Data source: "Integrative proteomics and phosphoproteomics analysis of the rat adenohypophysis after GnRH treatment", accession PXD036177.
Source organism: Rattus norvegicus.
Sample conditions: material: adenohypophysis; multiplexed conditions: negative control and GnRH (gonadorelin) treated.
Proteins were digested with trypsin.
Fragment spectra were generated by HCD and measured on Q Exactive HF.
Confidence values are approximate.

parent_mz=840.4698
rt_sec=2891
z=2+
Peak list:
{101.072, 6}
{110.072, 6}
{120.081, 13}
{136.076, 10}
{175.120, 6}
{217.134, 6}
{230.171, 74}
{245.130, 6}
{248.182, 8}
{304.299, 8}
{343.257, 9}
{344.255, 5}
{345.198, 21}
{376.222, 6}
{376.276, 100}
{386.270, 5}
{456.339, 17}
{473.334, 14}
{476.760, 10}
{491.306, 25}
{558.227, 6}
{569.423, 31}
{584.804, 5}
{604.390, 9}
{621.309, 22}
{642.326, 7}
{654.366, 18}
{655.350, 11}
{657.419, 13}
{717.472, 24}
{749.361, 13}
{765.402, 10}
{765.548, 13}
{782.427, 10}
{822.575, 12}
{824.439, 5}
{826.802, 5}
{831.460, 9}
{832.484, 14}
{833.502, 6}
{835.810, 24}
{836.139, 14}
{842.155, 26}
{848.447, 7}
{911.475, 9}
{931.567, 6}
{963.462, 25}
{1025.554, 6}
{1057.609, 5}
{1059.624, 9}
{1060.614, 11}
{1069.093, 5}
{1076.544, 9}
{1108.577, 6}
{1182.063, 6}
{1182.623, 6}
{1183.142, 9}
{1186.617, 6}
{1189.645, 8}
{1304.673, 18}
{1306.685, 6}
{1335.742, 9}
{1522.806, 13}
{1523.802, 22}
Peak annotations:
* 376.276 = y1
* 230.171 = intact tag
* 963.462 = b7
* 491.306 = y2
* 717.472 = y4
* 621.309 = b3
* 345.198 = b1
* 1304.673 = b10
* 832.484 = y5
* 749.361 = b5
* 120.081 = imm(F)
* 1335.742 = y10
* 1059.624 = y8
* 1076.544 = b8
* 604.390 = y3
* 831.460 = precursor-H2O++
* 1189.645 = b9
* 848.447 = b6
* 931.567 = y6
Match: (tmt)-DFEGAVDLLDK(tmt)
Estimated confidence: 0.99
PTMs: a TMT 6/10/11-plex tag on the N-terminus and a TMT 6/10/11-plex tag on K11
Chemical formula: C70[13C]8H124N14[15N]2O24
Precursor mass error: +4.0 ppm
Share of listed intensity explained: 48%
From protein: Exocyst complex component 8 (Exoc8, O54924)
Residues: 343-353
Organism: Rattus norvegicus
Precursor neutral mass: 1678.925 Da
Another precursor seems to contribute: (tmt)-LILPVGPAGGNQM(ox)LEQYDK(tmt) (3+), giving b2 456.339, b3 569.423, y3 654.366, b5 765.548, y4 782.427, y5 911.475